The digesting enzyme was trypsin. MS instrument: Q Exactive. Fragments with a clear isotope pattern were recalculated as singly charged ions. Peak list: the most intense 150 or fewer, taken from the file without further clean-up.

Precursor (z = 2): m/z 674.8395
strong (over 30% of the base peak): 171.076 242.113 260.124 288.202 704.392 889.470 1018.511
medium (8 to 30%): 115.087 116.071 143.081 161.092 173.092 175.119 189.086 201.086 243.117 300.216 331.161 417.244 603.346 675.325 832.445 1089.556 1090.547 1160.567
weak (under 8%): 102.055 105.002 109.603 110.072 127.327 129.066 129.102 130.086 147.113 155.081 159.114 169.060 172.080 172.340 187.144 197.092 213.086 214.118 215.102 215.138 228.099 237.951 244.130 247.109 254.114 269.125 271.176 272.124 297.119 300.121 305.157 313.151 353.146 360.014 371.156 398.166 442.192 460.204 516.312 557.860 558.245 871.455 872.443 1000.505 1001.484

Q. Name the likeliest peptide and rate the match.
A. STAAEGQTSVEIR
Confidence in the match: confident, 99%

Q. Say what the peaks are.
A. 175.119 [y1], 288.202 [y2], 417.244 [y3], 516.312 [y4], 603.346 [y5], 704.392 [y6], 832.445 [y7], 889.470 [y8], 1018.511 [y9], 1089.556 [y10], 189.086 [b2], 260.124 [b3], 331.161 [b4], 460.204 [b5], 271.176 [y2-17], 871.455 [y8-18], 872.443 [y8-17], 1000.505 [y9-18], 1001.484 [y9-17], 171.076 [b2-18], 242.113 [b3-18], 313.151 [b4-18], 442.192 [b5-18], 161.092 [a2], 115.087 [int AA-28], 143.081 [int AA], 155.081 [int TA-18], 173.092 [int TA], 201.086 [int AE], 244.130 [int TAA], 254.114 [int AAE-18], 272.124 [int AAE], 102.055 [Imm-E], 172.080 [b2-18 13C], 243.117 [b3-18 13C]

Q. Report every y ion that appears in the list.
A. y1, y2, y3, y4, y5, y6, y7, y8, y9 and y10.

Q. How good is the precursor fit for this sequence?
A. Against the calculated m/z of 674.8388, the error is +1.1 ppm.

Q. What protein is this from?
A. Hsp70 family ATPase (DASC09_040250, A0AAV5QP65, Saccharomycopsis crataegensis), residues 447 to 459.

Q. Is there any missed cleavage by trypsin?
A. No site was missed.